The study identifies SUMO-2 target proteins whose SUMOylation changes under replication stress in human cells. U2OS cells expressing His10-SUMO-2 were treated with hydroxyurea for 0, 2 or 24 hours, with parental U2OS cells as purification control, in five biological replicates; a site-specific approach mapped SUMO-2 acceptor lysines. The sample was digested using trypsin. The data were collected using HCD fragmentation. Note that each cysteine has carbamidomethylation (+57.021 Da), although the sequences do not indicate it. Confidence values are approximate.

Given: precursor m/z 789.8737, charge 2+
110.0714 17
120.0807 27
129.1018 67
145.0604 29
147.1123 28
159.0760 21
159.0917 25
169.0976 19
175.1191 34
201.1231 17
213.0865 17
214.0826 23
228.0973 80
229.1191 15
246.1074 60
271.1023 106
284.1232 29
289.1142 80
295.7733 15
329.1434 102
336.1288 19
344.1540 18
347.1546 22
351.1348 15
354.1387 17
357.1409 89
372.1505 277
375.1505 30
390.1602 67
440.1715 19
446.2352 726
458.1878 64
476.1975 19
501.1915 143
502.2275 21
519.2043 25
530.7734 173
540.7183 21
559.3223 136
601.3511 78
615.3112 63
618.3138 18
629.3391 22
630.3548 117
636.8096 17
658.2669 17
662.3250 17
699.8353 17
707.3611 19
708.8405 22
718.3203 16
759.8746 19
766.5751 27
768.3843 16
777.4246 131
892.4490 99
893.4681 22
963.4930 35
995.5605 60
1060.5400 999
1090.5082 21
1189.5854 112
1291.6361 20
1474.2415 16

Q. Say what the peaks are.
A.
* 120.0807 = immonium F
* 145.0604 = b1
* 159.0760 = internal-GT
* 169.0976 = internal-PA
* 175.1191 = y1
* 214.0826 = b2-H2O
* 228.0973 = internal-SGT-H2O
* 246.1074 = internal-SGT
* 271.1023 = b3-H2O
* 284.1232 = internal-PAD
* 289.1142 = b3
* 372.1505 = b4-H2O
* 375.1505 = internal-SGTE
* 390.1602 = b4
* 446.2352 = y4
* 501.1915 = b5-H2O
* 502.2275 = internal-PADFA
* 519.2043 = b5
* 530.7734 = y10^2+
* 559.3223 = y5
* 615.3112 = internal-PADFAL
* 630.3548 = y6
* 636.8096 = y12-H2O^2+
* 708.8405 = y14-H2O^2+
* 777.4246 = y7
* 892.4490 = y8
* 963.4930 = y9
* 1060.5400 = y10
* 1189.5854 = y11

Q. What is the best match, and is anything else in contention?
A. [+43.0058]-TSGTEPADFALPSSR
Certainty: 99%
Lower-ranked matches: none in contention

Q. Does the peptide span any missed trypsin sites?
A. No site was missed.

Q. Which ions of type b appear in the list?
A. b1, b3, b4 and b5.

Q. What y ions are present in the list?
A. y1, y4, y5, y6, y7, y8, y9, y10 and y11.

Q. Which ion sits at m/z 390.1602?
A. m/z 390.1602 corresponds to b4, i.e. the first 4 residues (TSGT), charge 1+.